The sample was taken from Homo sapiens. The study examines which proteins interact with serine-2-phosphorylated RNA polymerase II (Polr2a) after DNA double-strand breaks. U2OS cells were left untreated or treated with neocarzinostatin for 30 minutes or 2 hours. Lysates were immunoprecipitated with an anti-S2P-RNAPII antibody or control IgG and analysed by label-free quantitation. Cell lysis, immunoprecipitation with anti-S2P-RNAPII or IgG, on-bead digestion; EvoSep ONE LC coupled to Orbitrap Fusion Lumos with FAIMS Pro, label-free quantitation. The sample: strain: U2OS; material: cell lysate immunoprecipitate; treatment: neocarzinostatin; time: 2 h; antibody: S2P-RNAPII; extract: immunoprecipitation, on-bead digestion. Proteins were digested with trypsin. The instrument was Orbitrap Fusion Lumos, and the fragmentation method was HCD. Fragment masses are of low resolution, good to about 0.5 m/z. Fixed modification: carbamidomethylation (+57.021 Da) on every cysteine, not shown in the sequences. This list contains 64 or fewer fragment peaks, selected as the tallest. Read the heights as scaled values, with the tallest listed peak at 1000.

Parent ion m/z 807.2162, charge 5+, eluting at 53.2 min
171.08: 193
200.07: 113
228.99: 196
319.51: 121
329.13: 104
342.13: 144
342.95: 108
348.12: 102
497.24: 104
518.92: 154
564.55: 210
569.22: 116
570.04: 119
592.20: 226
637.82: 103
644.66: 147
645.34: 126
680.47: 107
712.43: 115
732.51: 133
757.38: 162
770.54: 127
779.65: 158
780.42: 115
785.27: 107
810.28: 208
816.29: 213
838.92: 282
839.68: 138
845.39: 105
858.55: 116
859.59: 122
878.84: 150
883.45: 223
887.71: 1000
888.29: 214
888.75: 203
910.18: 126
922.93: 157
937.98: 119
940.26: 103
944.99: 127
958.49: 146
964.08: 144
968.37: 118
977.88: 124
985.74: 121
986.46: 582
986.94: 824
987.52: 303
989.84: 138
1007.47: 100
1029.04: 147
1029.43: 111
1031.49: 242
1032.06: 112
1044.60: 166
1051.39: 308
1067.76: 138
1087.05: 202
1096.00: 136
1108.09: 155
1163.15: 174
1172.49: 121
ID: AKQDVIEVIEKAHNNELEPTPGNTLRQTFENQVNR
How sure: strong
Other possibilities: none
Modified residues: none | Precursor mass error: -0.4 ppm | Share of listed intensity explained: 26% | From protein: DNA-directed RNA polymerase II subunit RPB1 (POLR2A, P24928) | Location: 709-743 | Taxon: Homo sapiens | Observed mass: 4031.045 Da | Residues the ladder does not order: A1-K2, Q3-V8, I9-E16, P21-Q27, T28-R35
What each peak is: [(887.71, "y15(2+)"), (986.94, "y17(2+)"), (1051.39, "y18(2+)"), (1031.49, "b18(2+)"), (883.45, "b8"), (910.18, "b16(2+)"), (937.98, "y16(2+)"), (200.07, "b2"), (1007.47, "y8")]